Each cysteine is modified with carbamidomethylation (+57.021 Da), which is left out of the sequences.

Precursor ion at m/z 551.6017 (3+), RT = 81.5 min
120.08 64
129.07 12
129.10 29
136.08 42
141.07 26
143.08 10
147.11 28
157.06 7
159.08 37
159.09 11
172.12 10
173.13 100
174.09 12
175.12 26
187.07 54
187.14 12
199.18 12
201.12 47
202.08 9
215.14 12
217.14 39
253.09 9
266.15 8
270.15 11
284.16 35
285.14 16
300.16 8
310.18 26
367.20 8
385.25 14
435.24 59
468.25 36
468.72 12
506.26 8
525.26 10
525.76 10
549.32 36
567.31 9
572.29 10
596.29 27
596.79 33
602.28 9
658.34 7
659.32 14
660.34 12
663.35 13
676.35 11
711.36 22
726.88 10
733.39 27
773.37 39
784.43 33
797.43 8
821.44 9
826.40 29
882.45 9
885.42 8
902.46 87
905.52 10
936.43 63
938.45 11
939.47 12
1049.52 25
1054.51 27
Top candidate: NSIFHDIDGSVTGYK
ID confidence: 90%
PTMs: none; Chemical formula: C73H109N19O25; Monoisotopic mass: 1651.7842 Da; Precursor error: -0.6 ppm; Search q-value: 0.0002; Species: Mus musculus; Precursor neutral mass: 1651.783 Da
Matched peaks: {"120.08": "Imm-F", "129.10": "y1-H2O", "136.08": "Imm-Y", "147.11": "y1", "174.09": "a2", "202.08": "b2", "284.16": "y5(2+)", "300.16": "b5(2+)", "310.18": "y2", "367.20": "y3", "468.25": "y4", "567.31": "y5", "596.29": "y11(2+)", "596.79": "y11(2+) 13C", "711.36": "y7", "826.40": "y8", "939.47": "y9", "1054.51": "y10"}

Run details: The biological source of the sample is Mus musculus. Sample conditions: strain: F9; tumor type: teratocarcinoma; extract: membrane-enriched fraction. The digesting enzyme was trypsin. The instrument was Q Exactive, and the fragmentation method was HCD.